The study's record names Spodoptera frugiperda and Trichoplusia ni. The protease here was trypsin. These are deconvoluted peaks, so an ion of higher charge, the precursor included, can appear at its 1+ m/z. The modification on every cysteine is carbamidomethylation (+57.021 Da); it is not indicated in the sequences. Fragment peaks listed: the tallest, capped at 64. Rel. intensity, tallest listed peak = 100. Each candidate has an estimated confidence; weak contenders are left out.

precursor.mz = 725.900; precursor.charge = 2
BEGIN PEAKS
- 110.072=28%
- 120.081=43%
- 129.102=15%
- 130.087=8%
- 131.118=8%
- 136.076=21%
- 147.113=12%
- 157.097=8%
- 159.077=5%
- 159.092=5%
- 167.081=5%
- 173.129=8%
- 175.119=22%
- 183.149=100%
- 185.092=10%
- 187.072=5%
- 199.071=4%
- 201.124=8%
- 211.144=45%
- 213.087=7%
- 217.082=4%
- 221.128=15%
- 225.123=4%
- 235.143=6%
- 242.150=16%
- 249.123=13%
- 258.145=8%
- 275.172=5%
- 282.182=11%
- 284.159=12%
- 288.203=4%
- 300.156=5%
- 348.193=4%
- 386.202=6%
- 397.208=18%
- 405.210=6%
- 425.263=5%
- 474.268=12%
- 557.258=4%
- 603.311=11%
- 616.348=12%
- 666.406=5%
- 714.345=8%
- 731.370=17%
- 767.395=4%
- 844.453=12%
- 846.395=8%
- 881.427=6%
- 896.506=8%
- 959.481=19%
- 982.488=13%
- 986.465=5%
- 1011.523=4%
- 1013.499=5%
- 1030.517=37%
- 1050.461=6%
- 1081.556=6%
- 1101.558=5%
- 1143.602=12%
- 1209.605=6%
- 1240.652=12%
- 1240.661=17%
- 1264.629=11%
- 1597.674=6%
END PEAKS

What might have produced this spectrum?
PLPLADLQEAQQK
Est. probability: 0.99

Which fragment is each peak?
147.113 -> y(1), 275.172 -> y(2), 474.268 -> y(4), 603.311 -> y(5), 731.370 -> y(6), 844.453 -> y(7), 959.481 -> y(8), 1030.517 -> y(9), 1143.602 -> y(10), 1240.652 -> y(11), 211.144 -> b(2), 129.102 -> y(1)-H2O, 130.087 -> y(1)-NH3, 258.145 -> y(2)-NH3, 386.202 -> y(3)-NH3, 714.345 -> y(6)-NH3, 1013.499 -> y(9)-NH3, 183.149 -> a(2), 159.077 -> int(AD-CO), 187.072 -> int(AD), 242.150 -> int(LQ), 282.182 -> int(PLA), 300.156 -> int(LAD), 397.208 -> int(PLAD)

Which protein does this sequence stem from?
Muscle-specific protein 300 kDa isoform X1 (LOC118265080, A0A9R0F4L3, Spodoptera frugiperda), residues 7659 to 7671; number of other genes with the same peptide: 2.